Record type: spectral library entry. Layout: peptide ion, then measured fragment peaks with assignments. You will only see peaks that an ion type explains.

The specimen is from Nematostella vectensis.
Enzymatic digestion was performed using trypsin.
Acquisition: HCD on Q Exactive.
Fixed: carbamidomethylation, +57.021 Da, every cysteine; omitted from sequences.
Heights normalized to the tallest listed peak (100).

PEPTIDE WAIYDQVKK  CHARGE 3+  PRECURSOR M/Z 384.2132
(84.045 18) <Imm-Q-NH3>
(84.081 35) <Imm-K-NH3>
(86.097 100) <Imm-L/I>
(88.040 16) <Imm-D>
(101.071 14) <Imm-Q>
(129.102 44) <y1-H2O>
(130.086 13) <y1-NH3>
(136.076 71) <Imm-Y>
(147.113 26) <y1>
(157.134 84) <int(AI-CO)>
(159.092 98) <Imm-W>
(185.128 18) <int(AI)>
(228.170 7) <int(VK)>
(230.128 15) <a2>
(243.158 8) <y4-NH3++>
(244.092 7) <int(DQ)>
(249.159 11) <int(IY-CO)>
(257.197 7) <y2-H2O>
(258.124 15) <b2>
(258.180 2) <y2-NH3>
(275.208 16) <y2>
(277.156 2) <int(IY)>
(279.098 5) <int(YD)>
(309.183 5) <y5++>
(343.161 5) <int(DQV)>
(371.208 2) <b3>
(374.276 11) <y3>
(378.537 19) <precursor-NH3+++>
(382.201 2) <y6-NH3++>
(390.715 17) <y6++>
(407.155 13) <int(YDQ)>
(447.259 12) <y7++>
(482.775 8) <y8++>
(484.325 2) <y4-H2O>
(485.309 15) <y4-NH3>
(502.333 8) <y4>
(506.223 8) <int(YDQV)>
(600.338 3) <y5-NH3>
(617.360 24) <y5>
(780.424 58) <y6>
Estimated confidence: 99%

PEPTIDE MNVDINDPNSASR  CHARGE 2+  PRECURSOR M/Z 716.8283
(104.053 38) <Imm-M>
(175.119 12) <y1>
(186.123 9) <int(NV-CO)>
(201.123 6) <int(DI-CO)>
(214.118 12) <int(NV)>
(215.102 2) <int(VD)>
(218.096 5) <a2>
(229.064 13) <b2-NH3>
(229.118 2) <int(DI)>
(246.090 90) <b2>
(262.150 8) <y2>
(317.163 2) <a3>
(328.132 4) <b3-NH3>
(329.145 12) <int(NVD)>
(333.186 5) <y3>
(345.159 16) <b3>
(420.218 4) <y4>
(443.157 9) <b4-NH3>
(460.186 23) <b4>
(545.275 2) <a5>
(573.267 4) <b5>
(613.303 2) <y6-H2O>
(614.289 5) <y6-NH3>
(631.315 100) <y6>
(708.317 2) <precursor-NH3++>
(746.341 13) <y7>
(843.358 4) <y8-NH3>
(860.384 48) <y8>
(973.468 20) <y9>
(1071.472 2) <y10-NH3>
(1088.496 36) <y10>
(1187.570 16) <y11>
Estimated confidence: 99%

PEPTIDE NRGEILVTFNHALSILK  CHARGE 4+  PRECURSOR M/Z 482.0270
(147.113 28) <y1>
(173.128 11) <int(VT-CO)>
(201.124 4) <int(VT)>
(215.139 8) <int(EI-CO)>
(221.127 14) <int(TF-CO)>
(242.187 8) <y2-H2O>
(243.133 3) <int(EI)>
(249.124 4) <int(TF)>
(260.197 16) <y2>
(322.188 3) <int(HAL)>
(391.251 4) <y7++>
(429.218 14) <a4>
(436.231 4) <int(NHAL)>
(439.756 3) <y8-NH3++>
(448.272 9) <y8++>
(457.215 92) <b4>
(460.315 7) <y4>
(521.806 18) <y9++>
(542.303 18) <a5>
(563.327 3) <y10-H2O++>
(563.816 8) <y10-NH3++>
(570.300 100) <b5>
(572.330 52) <y10++>
(612.860 4) <y11-H2O++>
(613.357 4) <y11-NH3++>
(621.861 21) <y11++>
(644.434 12) <y6>
(655.387 13) <a6>
(678.411 3) <y12++>
(678.907 4) <y12++ M+1>
(683.383 49) <b6>
(781.494 11) <y7>
(895.537 9) <y8>
(1042.608 3) <y9>
(1143.648 4) <y10>
Estimated confidence: 90%